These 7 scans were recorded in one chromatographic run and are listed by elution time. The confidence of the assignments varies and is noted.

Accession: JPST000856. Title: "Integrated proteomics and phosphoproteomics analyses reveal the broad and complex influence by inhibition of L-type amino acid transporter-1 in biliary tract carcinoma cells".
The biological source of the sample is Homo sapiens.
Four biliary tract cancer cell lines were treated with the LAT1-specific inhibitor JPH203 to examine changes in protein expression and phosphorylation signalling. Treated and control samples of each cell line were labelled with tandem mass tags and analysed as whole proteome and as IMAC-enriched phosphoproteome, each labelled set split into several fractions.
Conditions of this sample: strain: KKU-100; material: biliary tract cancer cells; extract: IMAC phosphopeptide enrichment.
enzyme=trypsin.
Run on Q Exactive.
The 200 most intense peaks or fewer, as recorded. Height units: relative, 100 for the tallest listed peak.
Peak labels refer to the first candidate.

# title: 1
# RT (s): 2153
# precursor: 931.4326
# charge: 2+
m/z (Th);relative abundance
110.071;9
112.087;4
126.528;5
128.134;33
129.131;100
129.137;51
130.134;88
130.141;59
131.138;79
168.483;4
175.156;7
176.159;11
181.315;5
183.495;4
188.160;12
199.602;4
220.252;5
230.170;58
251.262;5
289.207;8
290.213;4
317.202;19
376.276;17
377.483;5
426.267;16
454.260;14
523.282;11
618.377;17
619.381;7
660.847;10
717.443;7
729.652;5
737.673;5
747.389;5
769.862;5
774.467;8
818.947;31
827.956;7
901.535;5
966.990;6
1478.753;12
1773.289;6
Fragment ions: H immonium at 110.071, reporter at 128.134, reporter at 129.131, reporter at 129.137, reporter at 130.134, reporter at 130.141, reporter at 131.138, cleaved tag at 230.170, a1 at 289.207, b1 at 317.202, y1 at 376.276, a2 at 426.267, b2 at 454.260, b3-H3PO4 at 523.282, y4 at 618.377, y4 M+1 at 619.381, y5 at 717.443, y7-CH4SO at 901.535
Possible peptides:
1. (+229.16)-SHS(+79.97)M(+15.99)ETM(+15.99)VGGQK(+229.16) (leaning, 80%)
2. (+229.16)-SHSM(+15.99)ET(+79.97)M(+15.99)VGGQK(+229.16) (doubtful, 15%)
Positional isomers that this scan does not fully resolve.
From protein: Rap1 GTPase-activating protein 2 (RAP1GAP2, Q684P5)
Species: Homo sapiens

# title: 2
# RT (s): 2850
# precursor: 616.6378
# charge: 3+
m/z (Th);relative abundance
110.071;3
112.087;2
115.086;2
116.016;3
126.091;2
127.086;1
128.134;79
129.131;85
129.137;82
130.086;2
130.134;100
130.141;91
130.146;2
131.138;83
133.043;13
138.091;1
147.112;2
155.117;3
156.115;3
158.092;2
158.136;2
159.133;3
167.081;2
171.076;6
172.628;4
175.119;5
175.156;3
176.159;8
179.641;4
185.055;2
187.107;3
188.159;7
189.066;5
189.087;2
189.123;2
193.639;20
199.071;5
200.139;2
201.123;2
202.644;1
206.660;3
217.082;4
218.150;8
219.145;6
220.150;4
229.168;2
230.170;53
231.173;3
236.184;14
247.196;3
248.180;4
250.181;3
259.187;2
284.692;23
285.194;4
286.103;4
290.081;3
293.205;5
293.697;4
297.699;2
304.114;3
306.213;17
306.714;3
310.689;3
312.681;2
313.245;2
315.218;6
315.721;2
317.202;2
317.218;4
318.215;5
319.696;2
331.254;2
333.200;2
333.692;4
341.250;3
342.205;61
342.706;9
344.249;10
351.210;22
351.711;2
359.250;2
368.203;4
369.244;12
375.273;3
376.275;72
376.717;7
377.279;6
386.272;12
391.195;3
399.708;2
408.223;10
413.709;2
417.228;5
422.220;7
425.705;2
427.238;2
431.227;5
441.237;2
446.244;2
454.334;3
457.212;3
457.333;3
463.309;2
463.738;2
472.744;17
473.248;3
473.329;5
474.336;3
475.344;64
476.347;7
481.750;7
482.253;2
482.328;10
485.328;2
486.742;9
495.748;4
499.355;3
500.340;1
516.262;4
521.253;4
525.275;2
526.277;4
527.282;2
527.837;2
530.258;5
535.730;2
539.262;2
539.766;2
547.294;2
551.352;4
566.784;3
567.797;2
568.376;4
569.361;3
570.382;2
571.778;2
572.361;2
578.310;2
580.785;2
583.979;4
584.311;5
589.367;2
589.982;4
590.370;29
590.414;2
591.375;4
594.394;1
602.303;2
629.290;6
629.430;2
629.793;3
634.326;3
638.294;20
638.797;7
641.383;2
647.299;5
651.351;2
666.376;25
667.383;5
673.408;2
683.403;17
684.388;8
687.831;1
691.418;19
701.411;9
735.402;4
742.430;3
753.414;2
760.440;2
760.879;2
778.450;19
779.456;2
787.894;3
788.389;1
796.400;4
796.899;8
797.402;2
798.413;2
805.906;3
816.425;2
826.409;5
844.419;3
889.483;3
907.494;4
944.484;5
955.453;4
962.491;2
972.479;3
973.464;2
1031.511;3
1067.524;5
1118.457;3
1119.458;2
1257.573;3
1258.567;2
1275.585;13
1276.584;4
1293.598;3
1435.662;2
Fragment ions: R-NH3 immonium at 112.087, reporter at 128.134, reporter at 129.131, reporter at 129.137, reporter at 130.134, reporter at 130.141, reporter at 130.146, reporter at 131.138, C(cam) immonium at 133.043, internal ST-H2O at 171.076, internal ST at 189.087, b1^2 at 193.639, internal ES-H2O at 199.071, internal ES at 217.082, cleaved tag at 230.170, cleaved tag M+1 at 231.173, b2^2 at 250.181, b3-H3PO4^2 at 284.692, b3-H3PO4^2 M+1 at 285.194, internal STD-H2O at 286.103, internal C(+57.02)E at 290.081, internal STD at 304.114, b4-H3PO4^2 at 342.205, b4-H3PO4^2 M+1 at 342.706, y1-NH3 at 359.250, y1 at 376.275, y1 M+1 at 377.279, b1 at 386.272, b4^2 at 391.195, b5-H3PO4^2 at 422.220, y2-H2O at 457.333, y2 at 475.344, y2 M+1 at 476.347, b2-NH3 at 482.328, b6-H3PO4^2 at 486.742, b2 at 499.355, b7-H3PO4^2 at 530.258, b6^2 at 535.730, b3-H3PO4 at 568.376, y3-H2O at 572.361, b8-H3PO4^2 at 580.785, prec-H3PO4^3 at 583.979, prec-H3PO4^3 M+1 at 584.311, y3 at 590.370, y3 M+1 at 591.375, b9-H3PO4^2 at 638.294, b9-H3PO4^2 M+1 at 638.797, y4-H2O at 673.408, b4-H3PO4 at 683.403, b10-H3PO4^2 at 687.831, y4 at 691.418, y5-H2O at 760.440, y5 at 778.450, y5 M+1 at 779.456, y6-H2O at 889.483, y6 at 907.494, b6-H3PO4 at 972.479, y7 at 1067.524, b9-H3PO4 at 1275.585, b9-H3PO4 M+1 at 1276.584
Possible peptides:
1. (+229.16)-RLS(+79.97)DC(+57.02)ESTDVK(+229.16) (confident, 99%)
Modifications: a TMT 6/10/11-plex tag on the N-terminus, phosphorylation on S3, carbamidomethylation on C5 and a TMT 6/10/11-plex tag on K11
Theoretical neutral mass: 1846.8902 Da
Precursor error: +0.8 ppm
Intensity explained: 67%
From protein: Probable helicase senataxin (SETX, Q7Z333)
Species: Homo sapiens
Residues the ladder does not order: S3-D4

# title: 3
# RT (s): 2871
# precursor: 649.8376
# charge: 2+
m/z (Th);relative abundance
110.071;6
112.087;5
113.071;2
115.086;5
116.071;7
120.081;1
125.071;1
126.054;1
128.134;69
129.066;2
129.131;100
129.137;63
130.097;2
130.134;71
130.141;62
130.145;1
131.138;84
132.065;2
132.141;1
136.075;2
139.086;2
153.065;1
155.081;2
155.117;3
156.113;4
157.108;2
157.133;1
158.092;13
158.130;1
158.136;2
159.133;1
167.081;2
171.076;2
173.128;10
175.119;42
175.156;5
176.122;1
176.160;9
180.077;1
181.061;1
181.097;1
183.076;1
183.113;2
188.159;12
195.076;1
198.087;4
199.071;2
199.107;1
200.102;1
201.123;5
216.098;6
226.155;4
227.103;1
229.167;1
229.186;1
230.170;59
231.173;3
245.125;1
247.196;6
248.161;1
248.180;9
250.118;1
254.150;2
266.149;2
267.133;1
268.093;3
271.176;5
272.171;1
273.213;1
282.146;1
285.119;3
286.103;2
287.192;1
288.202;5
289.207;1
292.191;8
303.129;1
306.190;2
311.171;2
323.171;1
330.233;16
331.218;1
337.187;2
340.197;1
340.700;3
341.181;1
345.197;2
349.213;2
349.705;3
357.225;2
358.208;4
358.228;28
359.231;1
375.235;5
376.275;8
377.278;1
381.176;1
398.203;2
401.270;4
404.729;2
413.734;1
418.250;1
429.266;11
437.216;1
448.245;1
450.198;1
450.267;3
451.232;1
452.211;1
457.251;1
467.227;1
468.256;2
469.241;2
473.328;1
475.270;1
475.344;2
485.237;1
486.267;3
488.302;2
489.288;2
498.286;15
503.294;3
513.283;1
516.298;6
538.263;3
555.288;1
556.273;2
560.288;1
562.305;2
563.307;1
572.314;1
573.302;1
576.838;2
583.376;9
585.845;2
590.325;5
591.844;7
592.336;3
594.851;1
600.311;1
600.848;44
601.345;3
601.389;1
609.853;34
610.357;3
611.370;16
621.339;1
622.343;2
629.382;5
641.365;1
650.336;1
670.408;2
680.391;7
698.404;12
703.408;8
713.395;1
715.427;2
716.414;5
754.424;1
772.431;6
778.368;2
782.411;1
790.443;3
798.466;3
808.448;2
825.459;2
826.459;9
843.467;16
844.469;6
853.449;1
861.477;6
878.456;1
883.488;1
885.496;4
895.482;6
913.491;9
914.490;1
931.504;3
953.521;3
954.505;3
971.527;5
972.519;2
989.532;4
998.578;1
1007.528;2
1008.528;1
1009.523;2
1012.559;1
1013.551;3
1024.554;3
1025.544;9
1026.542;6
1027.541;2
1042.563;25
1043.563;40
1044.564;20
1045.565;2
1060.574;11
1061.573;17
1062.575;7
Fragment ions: R-NH3 immonium at 112.087, reporter at 128.134, reporter at 129.131, reporter at 129.137, reporter at 130.134, reporter at 130.141, reporter at 130.145, reporter at 131.138, reporter M+1 at 132.141, y1-H2O at 157.108, y1-NH3 at 158.092, y1 at 175.119, y1 M+1 at 176.122, cleaved tag at 230.170, cleaved tag M+1 at 231.173, y2-NH3 at 271.176, internal SQS-H2O at 285.119, y2 at 288.202, y2 M+1 at 289.207, internal SQS at 303.129, a1 at 330.233, y3-H2O at 357.225, y3-NH3 at 358.208, b1 at 358.228, b1 M+1 at 359.231, y3 at 375.235, a2 at 401.270, b2 at 429.266, y4-NH3 at 486.267, b3-H3PO4 at 498.286, y4 at 503.294, y5-H2O at 572.314, y5-NH3 at 573.302, y5 at 590.325, prec-H3PO4^2 at 600.848, prec-H3PO4^2 M+1 at 601.345, b4-H3PO4 at 611.370, b5-H3PO4 at 698.404, y6 at 703.408, y7-H3PO4 at 772.431, b5-H2O at 778.368, b6-H3PO4 at 826.459, y8-H3PO4 at 843.467, y8-H3PO4 M+1 at 844.469, b7-H3PO4 at 913.491, b7-H3PO4 M+1 at 914.490
Possible peptides:
1. (+229.16)-QAS(+79.97)LSQSIR (confident, 98%)
Modifications: a TMT 6/10/11-plex tag on the N-terminus and phosphorylation on S3
Theoretical neutral mass: 1297.6594 Da
Precursor error: +0.9 ppm
Intensity explained: 60%
From protein: Inactive rhomboid protein 2 (RHBDF2, Q6PJF5)
Species: Homo sapiens
Residues the ladder does not order: none

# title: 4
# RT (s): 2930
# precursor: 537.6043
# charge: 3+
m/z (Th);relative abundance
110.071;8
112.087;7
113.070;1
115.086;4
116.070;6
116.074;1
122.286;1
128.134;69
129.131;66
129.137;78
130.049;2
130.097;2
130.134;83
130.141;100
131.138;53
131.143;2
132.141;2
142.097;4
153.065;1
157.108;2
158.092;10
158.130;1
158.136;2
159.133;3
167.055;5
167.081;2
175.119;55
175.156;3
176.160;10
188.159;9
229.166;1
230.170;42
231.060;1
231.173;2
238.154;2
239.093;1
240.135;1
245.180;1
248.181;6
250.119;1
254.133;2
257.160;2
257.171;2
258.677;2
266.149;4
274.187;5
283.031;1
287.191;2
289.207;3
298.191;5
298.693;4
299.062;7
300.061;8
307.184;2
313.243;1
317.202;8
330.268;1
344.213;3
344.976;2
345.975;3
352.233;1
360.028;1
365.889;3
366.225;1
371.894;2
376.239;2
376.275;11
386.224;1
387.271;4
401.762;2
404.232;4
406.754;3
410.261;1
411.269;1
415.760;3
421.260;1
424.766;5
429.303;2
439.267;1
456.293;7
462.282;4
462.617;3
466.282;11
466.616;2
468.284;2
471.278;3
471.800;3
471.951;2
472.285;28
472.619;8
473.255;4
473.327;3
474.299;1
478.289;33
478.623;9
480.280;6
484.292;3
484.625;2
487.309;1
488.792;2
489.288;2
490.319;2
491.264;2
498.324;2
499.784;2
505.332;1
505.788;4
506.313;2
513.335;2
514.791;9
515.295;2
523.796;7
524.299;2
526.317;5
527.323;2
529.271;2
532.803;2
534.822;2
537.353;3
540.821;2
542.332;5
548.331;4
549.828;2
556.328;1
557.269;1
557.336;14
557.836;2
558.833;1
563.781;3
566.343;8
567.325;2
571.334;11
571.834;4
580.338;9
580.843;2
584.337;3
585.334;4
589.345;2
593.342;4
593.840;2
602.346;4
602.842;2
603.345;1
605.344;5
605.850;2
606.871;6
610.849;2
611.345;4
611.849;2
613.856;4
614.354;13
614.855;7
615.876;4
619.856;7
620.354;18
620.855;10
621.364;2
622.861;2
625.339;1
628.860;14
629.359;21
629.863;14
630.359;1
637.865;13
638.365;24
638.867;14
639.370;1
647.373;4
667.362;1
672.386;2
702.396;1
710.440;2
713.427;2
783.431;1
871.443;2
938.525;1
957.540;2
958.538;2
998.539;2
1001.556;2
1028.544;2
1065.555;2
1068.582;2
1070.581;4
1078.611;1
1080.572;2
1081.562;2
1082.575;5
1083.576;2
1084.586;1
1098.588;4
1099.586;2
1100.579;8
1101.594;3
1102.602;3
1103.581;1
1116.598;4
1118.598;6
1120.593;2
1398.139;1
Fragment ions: R-NH3 immonium at 112.087, reporter at 128.134, reporter at 129.131, reporter at 129.137, reporter at 130.134, reporter at 130.141, reporter at 131.138, reporter at 131.143, reporter M+1 at 132.141, y1-H2O at 157.108, y1-NH3 at 158.092, y1 at 175.119, cleaved tag at 230.170, cleaved tag M+1 at 231.173, y2-NH3 at 257.160, y2 at 274.187, a1 at 289.207, b1 at 317.202, a2 at 376.239, b2-H2O at 386.224, y3 at 387.271, b2 at 404.232, b4-H3PO4^2 at 415.760, y4-H3PO4 at 456.293, y6-H3PO4^2 at 471.800, b3-H3PO4 at 473.255, b5-H3PO4^2 at 480.280, b5^2 at 529.271, b6-H3PO4^2 at 563.781, y5-H3PO4 at 585.334
Possible peptides:
1. (+229.16)-SSS(+79.97)K(+229.16)ES(+79.97)LVR (fairly confident, 95%)
Modifications: a TMT 6/10/11-plex tag on the N-terminus, phosphorylation on S3, a TMT 6/10/11-plex tag on K4 and phosphorylation on S6
Theoretical neutral mass: 1609.7883 Da
Precursor error: +1.7 ppm
Intensity explained: 48%
From protein: Golgin subfamily A member 4 (GOLGA4, Q13439)
Species: Homo sapiens
Residues the ladder does not order: S3-E5

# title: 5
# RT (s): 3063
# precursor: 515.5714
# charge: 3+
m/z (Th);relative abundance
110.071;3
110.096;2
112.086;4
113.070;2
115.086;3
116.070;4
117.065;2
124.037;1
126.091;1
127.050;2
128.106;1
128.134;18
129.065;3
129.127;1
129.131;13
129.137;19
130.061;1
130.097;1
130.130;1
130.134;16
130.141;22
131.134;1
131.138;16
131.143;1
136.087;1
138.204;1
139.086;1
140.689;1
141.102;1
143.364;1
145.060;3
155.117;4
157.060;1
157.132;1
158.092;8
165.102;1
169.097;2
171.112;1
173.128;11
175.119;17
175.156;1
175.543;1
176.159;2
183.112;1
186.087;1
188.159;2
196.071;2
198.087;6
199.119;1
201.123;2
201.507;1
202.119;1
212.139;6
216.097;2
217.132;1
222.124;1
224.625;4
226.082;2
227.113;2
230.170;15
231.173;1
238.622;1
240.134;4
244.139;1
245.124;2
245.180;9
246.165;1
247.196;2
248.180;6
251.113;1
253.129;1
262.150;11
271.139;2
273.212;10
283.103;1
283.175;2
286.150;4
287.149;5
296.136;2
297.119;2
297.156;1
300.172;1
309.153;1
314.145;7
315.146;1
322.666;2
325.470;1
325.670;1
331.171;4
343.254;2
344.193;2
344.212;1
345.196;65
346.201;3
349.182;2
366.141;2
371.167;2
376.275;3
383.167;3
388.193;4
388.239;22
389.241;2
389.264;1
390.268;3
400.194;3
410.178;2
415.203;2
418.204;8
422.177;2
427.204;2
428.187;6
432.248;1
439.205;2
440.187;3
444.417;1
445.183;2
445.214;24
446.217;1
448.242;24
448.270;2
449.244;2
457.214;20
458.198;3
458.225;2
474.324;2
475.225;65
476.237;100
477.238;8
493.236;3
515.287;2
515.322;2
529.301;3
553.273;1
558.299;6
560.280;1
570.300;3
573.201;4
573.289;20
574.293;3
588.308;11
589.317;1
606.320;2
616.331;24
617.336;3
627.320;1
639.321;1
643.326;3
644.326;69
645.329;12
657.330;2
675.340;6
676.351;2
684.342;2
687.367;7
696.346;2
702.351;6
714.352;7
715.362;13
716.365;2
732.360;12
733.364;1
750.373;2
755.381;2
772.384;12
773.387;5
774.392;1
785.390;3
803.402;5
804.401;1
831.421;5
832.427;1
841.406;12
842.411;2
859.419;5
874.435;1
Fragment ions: R-NH3 immonium at 112.086, internal GS-CO at 117.065, internal GS-H2O at 127.050, reporter at 128.134, internal AG at 129.065, reporter at 129.127, reporter at 129.131, reporter at 129.137, reporter at 130.130, reporter at 130.134, reporter at 130.141, reporter at 131.134, reporter at 131.138, reporter at 131.143, internal PA-CO at 141.102, internal GS at 145.060, y1-NH3 at 158.092, internal PA at 169.097, internal LG at 171.112, internal SL-CO at 173.128, y1 at 175.119, internal SL-H2O at 183.112, internal AGS-H2O at 198.087, internal SL at 201.123, internal AGS at 216.097, cleaved tag at 230.170, cleaved tag M+1 at 231.173, internal PAA at 240.134, y2-H2O at 244.139, y2-NH3 at 245.124, y2 at 262.150, internal PAAG at 297.156, y3-H2O at 331.171, b1 at 345.196, b1 M+1 at 346.201, y3 at 349.182, y4-H3PO4 at 418.204, a2 at 448.242, a2 M+1 at 449.244, b2-H2O at 458.225, y5-H3PO4 at 475.225, b2 at 476.237, b2 M+1 at 477.238, y5 at 573.201, b3 at 573.289, b3 M+1 at 574.293, y6-H3PO4 at 588.308, a4 at 616.331, a4 M+1 at 617.336, b4 at 644.326, b4 M+1 at 645.329, y7-H3PO4 at 675.340, a5 at 687.367, b5 at 715.362, b5 M+1 at 716.365, y8-H3PO4 at 732.360, y8-H3PO4 M+1 at 733.364, b6 at 772.384, b6 M+1 at 773.387, b6 M+2 at 774.392, y9-H3PO4 at 803.402, y9-H3PO4 M+1 at 804.401, a7 at 831.421, a7 M+1 at 832.427, b7-H2O at 841.406, b7-H2O M+1 at 842.411, b7 at 859.419, y10-H3PO4 at 874.435
Possible peptides:
1. (+229.16)-DMPAAGSLGS(+79.97)SSR (leaning, 70%)
2. (+229.16)-DMPAAGSLGSS(+79.97)SR (doubtful, 25%)
Positional isomers that this scan does not fully resolve.
From protein: Protocadherin Fat 1 (FAT1, Q14517)
Species: Homo sapiens

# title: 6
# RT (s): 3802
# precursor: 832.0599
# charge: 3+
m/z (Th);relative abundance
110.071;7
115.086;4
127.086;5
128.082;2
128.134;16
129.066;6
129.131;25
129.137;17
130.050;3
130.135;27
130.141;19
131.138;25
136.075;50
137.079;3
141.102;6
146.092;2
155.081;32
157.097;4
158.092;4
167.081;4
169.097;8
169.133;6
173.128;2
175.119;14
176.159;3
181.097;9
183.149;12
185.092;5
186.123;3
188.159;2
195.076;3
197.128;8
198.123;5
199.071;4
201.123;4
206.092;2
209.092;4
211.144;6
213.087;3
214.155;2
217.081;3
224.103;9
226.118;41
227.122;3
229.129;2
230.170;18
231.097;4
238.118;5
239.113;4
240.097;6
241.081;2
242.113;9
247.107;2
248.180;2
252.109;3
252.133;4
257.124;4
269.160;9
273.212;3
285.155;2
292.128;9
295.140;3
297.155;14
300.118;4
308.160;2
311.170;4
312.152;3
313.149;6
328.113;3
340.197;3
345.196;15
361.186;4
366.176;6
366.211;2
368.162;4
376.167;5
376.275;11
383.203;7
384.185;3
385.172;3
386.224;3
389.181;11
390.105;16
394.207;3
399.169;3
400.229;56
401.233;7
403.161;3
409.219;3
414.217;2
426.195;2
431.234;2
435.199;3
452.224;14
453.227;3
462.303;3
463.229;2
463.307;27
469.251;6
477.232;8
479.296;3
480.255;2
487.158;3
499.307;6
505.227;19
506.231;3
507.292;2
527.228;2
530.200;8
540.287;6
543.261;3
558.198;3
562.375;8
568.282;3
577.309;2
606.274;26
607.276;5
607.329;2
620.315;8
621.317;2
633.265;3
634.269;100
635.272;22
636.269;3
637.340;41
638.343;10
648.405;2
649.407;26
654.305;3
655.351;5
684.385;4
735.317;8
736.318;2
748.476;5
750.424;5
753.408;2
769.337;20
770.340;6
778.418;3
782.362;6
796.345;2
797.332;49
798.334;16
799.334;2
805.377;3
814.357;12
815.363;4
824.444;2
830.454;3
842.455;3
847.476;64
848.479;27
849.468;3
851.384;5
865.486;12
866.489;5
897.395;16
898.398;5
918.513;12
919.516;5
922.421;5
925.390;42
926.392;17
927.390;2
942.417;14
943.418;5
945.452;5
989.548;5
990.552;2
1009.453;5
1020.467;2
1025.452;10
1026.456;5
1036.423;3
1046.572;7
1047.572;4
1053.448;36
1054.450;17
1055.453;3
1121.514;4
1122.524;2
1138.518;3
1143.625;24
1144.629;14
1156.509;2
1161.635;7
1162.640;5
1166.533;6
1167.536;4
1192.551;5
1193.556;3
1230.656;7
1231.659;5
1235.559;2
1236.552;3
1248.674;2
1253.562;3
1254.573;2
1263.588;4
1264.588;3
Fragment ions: internal PG-CO at 127.086, reporter at 128.134, internal GA at 129.066, reporter at 129.131, reporter at 129.137, reporter at 130.135, reporter at 130.141, reporter at 131.138, Y immonium at 136.075, Y immonium M+1 at 137.079, internal AP-CO at 141.102, internal PG at 155.081, internal SP-CO at 157.097, y1-NH3 at 158.092, internal SP-H2O at 167.081, internal AP at 169.097, internal IS-CO at 173.128, y1 at 175.119, internal PL-CO at 183.149, internal SP at 185.092, internal IS at 201.123, internal PL at 211.144, internal SPG-H2O at 224.103, internal PGA at 226.118, internal PGA M+1 at 227.122, y2-NH3 at 229.129, cleaved tag at 230.170, internal SPG at 242.113, internal QQ at 257.124, internal YQ at 292.128, internal PGAA at 297.155, internal SPGA at 313.149, b1 at 345.196, y7^2 at 368.162, y4-NH3 at 383.203, internal PGAAP at 394.207, y4 at 400.229, y4 M+1 at 401.233, y5-H3PO4 at 469.251, a2 at 477.232, b2 at 505.227, b2 M+1 at 506.231, internal PGAAPL at 507.292, y6-H3PO4 at 540.287, a3 at 606.274, a3 M+1 at 607.276, b3 at 634.269, b3 M+1 at 635.272, b3 M+2 at 636.269, y7-H3PO4 at 637.340, y7-H3PO4 M+1 at 638.343, y7 at 735.317, y7 M+1 at 736.318, y8-H3PO4 at 750.424, a4 at 769.337, a4 M+1 at 770.340, b4 at 797.332, b4 M+1 at 798.334, b4 M+2 at 799.334, y9-H3PO4 at 847.476, y9-H3PO4 M+1 at 848.479, a5 at 897.395, a5 M+1 at 898.398, y10-H3PO4 at 918.513, y10-H3PO4 M+1 at 919.516, b5 at 925.390, b5 M+1 at 926.392, b5 M+2 at 927.390, y9 at 945.452, y11-H3PO4 at 989.548, y11-H3PO4 M+1 at 990.552, a6 at 1025.452, a6 M+1 at 1026.456, b6-NH3 at 1036.423, y12-H3PO4 at 1046.572, y12-H3PO4 M+1 at 1047.572, b6 at 1053.448, b6 M+1 at 1054.450, b6 M+2 at 1055.453, y13-H3PO4 at 1143.625, y13-H3PO4 M+1 at 1144.629, b7 at 1166.533, b7 M+1 at 1167.536, y14-H3PO4 at 1230.656, y14-H3PO4 M+1 at 1231.659, b8-H2O at 1235.559, b8-H2O M+1 at 1236.552, b8 at 1253.562, b8 M+1 at 1254.573
Possible peptides:
1. (+229.16)-DC(+57.02)EYQQISPGAAPLPAS(+79.97)PGAR (confident, 99%)
Modifications: a TMT 6/10/11-plex tag on the N-terminus, carbamidomethylation on C2 and phosphorylation on S17
Theoretical neutral mass: 2493.1562 Da
Precursor error: +0.7 ppm
Intensity explained: 70%
From protein: Palmitoyltransferase ZDHHC18 (ZDHHC18, Q9NUE0)
Species: Homo sapiens
Residues the ladder does not order: P9-A12, P13-L14, P15-S17, P18-A20

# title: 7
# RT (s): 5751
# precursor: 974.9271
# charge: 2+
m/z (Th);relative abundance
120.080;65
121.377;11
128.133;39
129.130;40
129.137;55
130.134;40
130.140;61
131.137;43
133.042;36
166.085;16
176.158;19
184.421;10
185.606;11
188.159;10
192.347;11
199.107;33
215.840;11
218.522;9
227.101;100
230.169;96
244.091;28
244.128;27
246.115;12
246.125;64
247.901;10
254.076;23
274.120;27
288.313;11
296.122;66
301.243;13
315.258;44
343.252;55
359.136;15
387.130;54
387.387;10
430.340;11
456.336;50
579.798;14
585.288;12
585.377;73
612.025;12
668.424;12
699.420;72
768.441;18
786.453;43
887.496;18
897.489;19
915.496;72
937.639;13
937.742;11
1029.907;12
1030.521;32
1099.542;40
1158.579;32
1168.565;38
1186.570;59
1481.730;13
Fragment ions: F immonium at 120.080, reporter at 128.133, reporter at 129.130, reporter at 129.137, reporter at 130.134, reporter at 130.140, reporter at 131.137, C(cam) immonium at 133.042, y1 at 166.085, internal PE-CO at 199.107, internal PE at 227.101, cleaved tag at 230.169, internal EN at 244.091, internal C(+57.02)L-CO at 246.125, internal C(+57.02)L at 274.120, a1 at 315.258, b1 at 343.252, internal PEC(+57.02) at 387.130, b2 at 456.336, b3 at 585.377, b4 at 699.420, b5-H2O at 768.441, b5 at 786.453, a6 at 887.496, b6-H2O at 897.489, b6 at 915.496, b7 at 1030.521, b8-H3PO4 at 1099.542, b9-H3PO4 at 1186.570
Possible peptides:
1. (+229.16)-ILENSEDS(+79.97)SPEC(+57.02)LF (tentative, 50%)
2. (+229.16)-ILENSEDSS(+79.97)PEC(+57.02)LF (tentative, 45%)
Positional isomers that this scan does not fully resolve.
From protein: Lymphoid-specific helicase (HELLS, Q9NRZ9)
Species: Homo sapiens